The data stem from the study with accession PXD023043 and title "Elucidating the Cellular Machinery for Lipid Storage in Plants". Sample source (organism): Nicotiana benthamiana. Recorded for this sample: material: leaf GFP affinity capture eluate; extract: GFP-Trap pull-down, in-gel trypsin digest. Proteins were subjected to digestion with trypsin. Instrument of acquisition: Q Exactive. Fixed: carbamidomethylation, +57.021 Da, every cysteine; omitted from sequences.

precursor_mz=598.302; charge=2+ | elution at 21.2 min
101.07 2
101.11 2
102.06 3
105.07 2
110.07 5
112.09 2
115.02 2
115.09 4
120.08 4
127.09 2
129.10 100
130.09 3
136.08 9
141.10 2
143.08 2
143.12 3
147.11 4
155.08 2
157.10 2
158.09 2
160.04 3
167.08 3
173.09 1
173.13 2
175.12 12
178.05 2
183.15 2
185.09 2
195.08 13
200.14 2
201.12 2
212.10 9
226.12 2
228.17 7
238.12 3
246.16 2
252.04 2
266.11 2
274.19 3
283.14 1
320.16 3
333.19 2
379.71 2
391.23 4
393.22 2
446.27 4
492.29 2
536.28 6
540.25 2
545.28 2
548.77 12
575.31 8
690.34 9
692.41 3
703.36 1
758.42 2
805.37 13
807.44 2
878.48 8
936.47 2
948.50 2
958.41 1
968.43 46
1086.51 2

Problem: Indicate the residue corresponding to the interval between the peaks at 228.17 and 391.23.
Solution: For a gap of 163.06, the match is tyrosine (Y), with residue mass 163.06.

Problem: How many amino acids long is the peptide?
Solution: 10 residues long.

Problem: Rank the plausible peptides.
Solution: VKYDDELSAR (secure)

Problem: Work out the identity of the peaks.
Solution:
ion	m/z
K immonium	101.11
E immonium	102.06
R-NH3 immonium	112.09
Y immonium	136.08
y1-NH3	158.09
y1	175.12
b2	228.17
y2	246.16
y3	333.19
b3	391.23
y4	446.27
y9-NH3^2	540.25
y9^2	548.77
y5	575.31
y6	690.34
y7	805.37
y8	968.43